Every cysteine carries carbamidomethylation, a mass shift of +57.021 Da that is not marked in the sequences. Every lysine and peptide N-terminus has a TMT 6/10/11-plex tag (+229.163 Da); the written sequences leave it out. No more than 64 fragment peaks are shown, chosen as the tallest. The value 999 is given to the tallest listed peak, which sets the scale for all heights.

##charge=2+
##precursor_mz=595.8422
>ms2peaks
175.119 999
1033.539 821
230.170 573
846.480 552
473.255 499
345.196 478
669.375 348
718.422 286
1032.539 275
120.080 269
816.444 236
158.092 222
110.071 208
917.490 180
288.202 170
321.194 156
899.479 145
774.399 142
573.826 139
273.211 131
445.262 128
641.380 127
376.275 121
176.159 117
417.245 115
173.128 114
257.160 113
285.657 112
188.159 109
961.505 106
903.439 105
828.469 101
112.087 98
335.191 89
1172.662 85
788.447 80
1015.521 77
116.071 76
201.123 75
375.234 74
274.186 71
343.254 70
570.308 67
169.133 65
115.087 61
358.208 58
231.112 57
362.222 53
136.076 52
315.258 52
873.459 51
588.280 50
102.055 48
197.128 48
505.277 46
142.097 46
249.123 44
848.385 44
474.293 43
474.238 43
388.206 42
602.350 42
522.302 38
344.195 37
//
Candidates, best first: {"DQPVFTVR": "confident, 99%"}
Molecular formula: C51[13C]4H88N13[15N]O15
Calculated monoisotopic mass: 1189.6658 Da
Precursor mass error: +3.4 ppm
Backbone bonds with an ion: 7 of 7
Protein: Uncharacterized protein (NEMVEDRAFT_v1g199838, A7RNS9)
Species: Nematostella vectensis
Order not fixed by the main ion series: none
Annotated peaks: immonium R-17 at 112.087; immonium F at 120.080; y1-17 at 158.092; PV-28 internal at 169.133; TV-28 internal at 173.128; y1 at 175.119; PV internal at 197.128; TV internal at 201.123; cleaved tag at 230.170; FT-18 internal at 231.112; FT internal at 249.123; y2-17 at 257.160; y2 at 274.186; PVF internal at 344.195; b1 at 345.196; y3-17 at 358.208; y3 at 375.234; a2 at 445.262; b2 at 473.255; y4-17 at 505.277; y4 at 522.302; b3 at 570.308; a4 at 641.380; b4 at 669.375; y6 at 718.422; a5 at 788.447; b5 at 816.444; y7-18 at 828.469; y7 at 846.480; b6-18 at 899.479; b6 at 917.490

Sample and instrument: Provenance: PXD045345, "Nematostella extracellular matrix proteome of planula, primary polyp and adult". Species sampled: Nematostella vectensis. Experimental condition: material: decellularized mesoglea (extracellular matrix). The peptides result from digestion with trypsin. Instrument: Q Exactive.